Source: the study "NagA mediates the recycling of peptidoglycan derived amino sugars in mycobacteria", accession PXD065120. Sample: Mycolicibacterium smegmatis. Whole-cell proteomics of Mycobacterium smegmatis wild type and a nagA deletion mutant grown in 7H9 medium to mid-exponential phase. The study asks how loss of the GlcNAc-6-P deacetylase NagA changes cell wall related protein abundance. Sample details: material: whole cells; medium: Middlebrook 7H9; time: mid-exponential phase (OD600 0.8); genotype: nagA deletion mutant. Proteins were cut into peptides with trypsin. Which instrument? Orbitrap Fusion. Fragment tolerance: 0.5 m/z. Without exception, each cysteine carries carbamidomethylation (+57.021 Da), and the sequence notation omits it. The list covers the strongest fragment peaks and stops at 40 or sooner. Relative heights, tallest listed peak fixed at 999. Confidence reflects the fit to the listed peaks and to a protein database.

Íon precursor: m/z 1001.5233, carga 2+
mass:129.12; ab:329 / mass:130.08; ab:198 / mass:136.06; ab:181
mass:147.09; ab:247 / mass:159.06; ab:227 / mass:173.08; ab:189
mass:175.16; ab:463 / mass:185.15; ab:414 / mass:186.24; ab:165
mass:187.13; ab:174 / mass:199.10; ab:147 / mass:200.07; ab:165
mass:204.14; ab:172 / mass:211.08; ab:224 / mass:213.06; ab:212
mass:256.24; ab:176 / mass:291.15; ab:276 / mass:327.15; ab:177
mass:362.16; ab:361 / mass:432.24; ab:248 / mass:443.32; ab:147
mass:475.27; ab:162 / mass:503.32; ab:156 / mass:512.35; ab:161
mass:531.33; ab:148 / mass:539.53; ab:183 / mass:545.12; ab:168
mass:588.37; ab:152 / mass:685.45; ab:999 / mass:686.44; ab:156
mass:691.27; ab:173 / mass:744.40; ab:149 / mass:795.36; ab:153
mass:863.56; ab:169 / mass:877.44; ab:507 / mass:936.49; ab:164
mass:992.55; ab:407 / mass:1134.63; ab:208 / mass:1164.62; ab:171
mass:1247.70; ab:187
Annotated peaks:
mz,ion
685.45,y7+
992.55,prec-H2O++
362.16,y4+
129.12,y1-H2O+
291.15,y3+ or a3+
147.09,y1+
159.06,W immonium
187.13,y2-NH3+ or b2-H2O+
204.14,y2+
475.27,y5+
686.44,y7+ isotope
588.37,y6+
744.40,b7-NH3+
Peptide candidates:
1. FGNDAQKQEWLPLLASGK (strong, 90%)
Molecular formula: C91H140N24O27
Precursor error: +0.0 ppm
Matched intensity: 40%
From protein: Acyl-CoA dehydrogenase FadE19 (MSMEI_4598, I7GDZ5)
Protein positions: 106-123
Species: Mycolicibacterium smegmatis